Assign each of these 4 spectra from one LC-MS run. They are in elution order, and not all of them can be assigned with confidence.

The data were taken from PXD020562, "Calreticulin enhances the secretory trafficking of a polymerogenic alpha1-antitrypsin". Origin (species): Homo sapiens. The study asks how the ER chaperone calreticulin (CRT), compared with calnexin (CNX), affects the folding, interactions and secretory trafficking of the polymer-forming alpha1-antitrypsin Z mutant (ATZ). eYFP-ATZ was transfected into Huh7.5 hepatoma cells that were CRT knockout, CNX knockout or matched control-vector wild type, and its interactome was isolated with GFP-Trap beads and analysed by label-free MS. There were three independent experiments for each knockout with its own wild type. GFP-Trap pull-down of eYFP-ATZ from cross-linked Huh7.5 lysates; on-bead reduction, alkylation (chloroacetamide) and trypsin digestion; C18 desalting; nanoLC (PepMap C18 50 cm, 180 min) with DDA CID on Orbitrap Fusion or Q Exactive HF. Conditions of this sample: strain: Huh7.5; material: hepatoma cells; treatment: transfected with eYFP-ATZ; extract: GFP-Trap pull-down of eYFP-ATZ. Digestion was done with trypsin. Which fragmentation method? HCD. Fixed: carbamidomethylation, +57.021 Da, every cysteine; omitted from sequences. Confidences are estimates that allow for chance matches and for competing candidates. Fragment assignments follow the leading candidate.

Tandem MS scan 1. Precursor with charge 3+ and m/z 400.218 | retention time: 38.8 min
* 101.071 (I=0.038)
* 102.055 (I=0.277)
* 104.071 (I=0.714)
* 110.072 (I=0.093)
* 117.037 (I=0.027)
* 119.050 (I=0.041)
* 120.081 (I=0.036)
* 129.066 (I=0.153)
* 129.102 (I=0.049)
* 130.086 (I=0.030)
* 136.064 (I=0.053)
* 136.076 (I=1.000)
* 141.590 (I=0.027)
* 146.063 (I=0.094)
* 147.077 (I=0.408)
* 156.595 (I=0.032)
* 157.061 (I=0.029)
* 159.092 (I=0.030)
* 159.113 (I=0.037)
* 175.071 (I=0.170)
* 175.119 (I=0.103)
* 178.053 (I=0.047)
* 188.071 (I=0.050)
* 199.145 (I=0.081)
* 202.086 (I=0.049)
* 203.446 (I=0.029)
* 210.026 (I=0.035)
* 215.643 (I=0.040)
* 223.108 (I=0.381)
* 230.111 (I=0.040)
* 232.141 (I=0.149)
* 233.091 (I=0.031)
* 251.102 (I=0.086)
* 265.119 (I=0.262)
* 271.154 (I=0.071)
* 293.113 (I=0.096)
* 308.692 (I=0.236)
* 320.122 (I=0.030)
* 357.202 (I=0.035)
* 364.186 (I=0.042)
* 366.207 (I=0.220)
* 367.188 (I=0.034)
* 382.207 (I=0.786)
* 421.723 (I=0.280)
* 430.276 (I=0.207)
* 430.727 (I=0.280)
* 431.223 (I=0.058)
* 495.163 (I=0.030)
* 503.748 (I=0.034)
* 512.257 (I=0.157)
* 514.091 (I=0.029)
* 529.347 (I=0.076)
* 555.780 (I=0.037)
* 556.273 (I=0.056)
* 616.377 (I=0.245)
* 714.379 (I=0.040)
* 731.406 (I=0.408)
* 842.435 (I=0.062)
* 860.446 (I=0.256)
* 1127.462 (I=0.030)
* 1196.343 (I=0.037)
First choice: no confident match

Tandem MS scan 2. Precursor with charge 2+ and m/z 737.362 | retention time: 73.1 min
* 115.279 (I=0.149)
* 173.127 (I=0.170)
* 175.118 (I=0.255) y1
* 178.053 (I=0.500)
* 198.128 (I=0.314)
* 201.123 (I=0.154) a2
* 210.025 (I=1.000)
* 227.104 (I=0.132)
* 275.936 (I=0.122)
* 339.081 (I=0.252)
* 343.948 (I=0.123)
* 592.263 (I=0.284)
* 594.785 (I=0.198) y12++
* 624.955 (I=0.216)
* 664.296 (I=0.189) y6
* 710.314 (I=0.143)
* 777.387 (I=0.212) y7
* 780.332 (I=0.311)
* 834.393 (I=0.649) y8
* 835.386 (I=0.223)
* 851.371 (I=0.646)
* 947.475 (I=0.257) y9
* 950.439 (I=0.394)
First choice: VEGPGSLGLEESGSR, fairly high, 90%
Share of listed intensity explained: 28%; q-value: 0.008; Species: Homo sapiens

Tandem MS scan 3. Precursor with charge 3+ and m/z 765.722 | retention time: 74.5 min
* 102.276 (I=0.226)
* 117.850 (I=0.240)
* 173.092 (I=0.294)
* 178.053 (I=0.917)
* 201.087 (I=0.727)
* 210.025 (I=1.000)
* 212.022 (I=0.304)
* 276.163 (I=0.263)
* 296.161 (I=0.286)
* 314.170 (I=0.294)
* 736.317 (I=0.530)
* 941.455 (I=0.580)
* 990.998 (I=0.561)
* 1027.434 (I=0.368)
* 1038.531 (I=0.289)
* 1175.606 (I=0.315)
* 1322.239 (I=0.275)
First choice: no reliable match

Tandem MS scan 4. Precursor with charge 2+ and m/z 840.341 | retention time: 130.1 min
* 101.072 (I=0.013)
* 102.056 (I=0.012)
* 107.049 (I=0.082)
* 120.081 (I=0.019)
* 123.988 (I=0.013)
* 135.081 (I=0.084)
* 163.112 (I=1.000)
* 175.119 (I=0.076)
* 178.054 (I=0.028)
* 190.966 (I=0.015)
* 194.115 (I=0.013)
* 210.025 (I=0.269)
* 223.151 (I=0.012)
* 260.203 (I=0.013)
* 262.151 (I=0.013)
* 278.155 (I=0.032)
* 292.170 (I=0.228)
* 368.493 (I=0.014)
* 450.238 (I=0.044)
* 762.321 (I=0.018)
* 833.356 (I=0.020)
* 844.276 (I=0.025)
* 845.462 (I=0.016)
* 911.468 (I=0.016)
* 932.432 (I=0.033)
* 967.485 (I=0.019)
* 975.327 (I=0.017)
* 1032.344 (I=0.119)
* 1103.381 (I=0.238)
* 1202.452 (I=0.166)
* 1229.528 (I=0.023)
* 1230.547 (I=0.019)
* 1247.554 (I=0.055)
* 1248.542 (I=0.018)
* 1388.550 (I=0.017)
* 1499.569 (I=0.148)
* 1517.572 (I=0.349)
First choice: none found